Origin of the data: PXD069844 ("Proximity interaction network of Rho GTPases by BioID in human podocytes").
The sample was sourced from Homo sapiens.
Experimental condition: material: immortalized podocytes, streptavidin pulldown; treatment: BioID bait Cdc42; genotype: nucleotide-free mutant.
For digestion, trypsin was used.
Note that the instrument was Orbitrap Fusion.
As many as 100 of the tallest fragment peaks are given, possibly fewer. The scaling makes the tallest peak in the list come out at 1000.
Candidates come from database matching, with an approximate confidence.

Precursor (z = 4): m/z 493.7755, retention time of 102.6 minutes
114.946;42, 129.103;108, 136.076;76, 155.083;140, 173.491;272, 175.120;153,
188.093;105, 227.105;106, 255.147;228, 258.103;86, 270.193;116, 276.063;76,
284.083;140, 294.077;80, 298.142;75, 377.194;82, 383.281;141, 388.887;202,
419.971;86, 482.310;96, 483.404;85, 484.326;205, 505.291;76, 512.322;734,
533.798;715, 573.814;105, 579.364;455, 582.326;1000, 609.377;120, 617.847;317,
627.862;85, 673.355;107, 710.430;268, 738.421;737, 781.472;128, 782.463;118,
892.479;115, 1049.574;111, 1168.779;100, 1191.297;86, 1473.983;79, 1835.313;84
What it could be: {"RLLEPEAPGLC(+58.01)RPPLPR": "99%"}
Modified residues: carboxymethylation on C11
Chemical formula: C87H146N26O24S
Theoretical neutral mass: 1971.0724 Da
Intensity explained: 73%
Cleavages seen: 11 of 16
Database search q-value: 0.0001
Protein: Afadin (AFDN, P55196)
Order not shown by the fragments: R1-L2, L10-R12, P14-P16
Interpreted peaks: 155.083 = int PG; 175.120 = y1; 227.105 = int EP; 255.147 = y2-NH3; 270.193 = b2; 298.142 = int PEA; 383.281 = b3; 482.310 = y4; 484.326 = a4; 505.291 = y8^2; 512.322 = b4; 533.798 = y9^2; 573.814 = y10-NH3^2; 579.364 = y5; 582.326 = y10^2; 609.377 = b5; 617.847 = y11^2; 673.355 = y12-H2O^2; 710.430 = a6; 738.421 = b6; 1049.574 = y9-NH3